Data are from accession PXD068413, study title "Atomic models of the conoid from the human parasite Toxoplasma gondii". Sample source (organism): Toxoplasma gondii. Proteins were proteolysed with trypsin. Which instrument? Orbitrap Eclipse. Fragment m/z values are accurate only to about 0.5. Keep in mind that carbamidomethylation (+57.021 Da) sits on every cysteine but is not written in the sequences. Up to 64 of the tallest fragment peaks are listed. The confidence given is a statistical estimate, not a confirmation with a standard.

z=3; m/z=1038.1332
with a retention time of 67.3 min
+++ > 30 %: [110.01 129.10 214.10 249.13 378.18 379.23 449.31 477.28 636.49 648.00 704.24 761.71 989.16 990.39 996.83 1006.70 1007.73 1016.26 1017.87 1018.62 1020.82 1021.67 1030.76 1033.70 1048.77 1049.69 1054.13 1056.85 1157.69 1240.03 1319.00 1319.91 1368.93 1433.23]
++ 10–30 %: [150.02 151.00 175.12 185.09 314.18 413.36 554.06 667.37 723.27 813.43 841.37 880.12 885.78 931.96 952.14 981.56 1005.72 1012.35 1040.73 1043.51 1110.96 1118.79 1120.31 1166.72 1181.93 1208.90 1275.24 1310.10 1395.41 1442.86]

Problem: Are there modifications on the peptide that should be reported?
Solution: Yes, oxidation on M2.

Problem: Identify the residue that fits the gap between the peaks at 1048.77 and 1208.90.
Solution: With a residue mass of 160.03, cysteine (C) with carbamidomethylation matches the gap of 160.13.

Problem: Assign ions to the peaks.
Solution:
y5	636.49
y9	1048.77
y10	1208.90
y12	1442.86
y18++	1054.13
y19++	1118.79
y21++	1240.03
y22++	1275.24
y23++	1319.00
b2	249.13
b3	378.18
b4	477.28
y1-H2O	129.10
imm(H)	110.01
b3 isotope	379.23
y9 isotope	1049.69

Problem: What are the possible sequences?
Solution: TM[+15.9949]EVSANQEEADDFSPHCPSIDTFLKK 0.99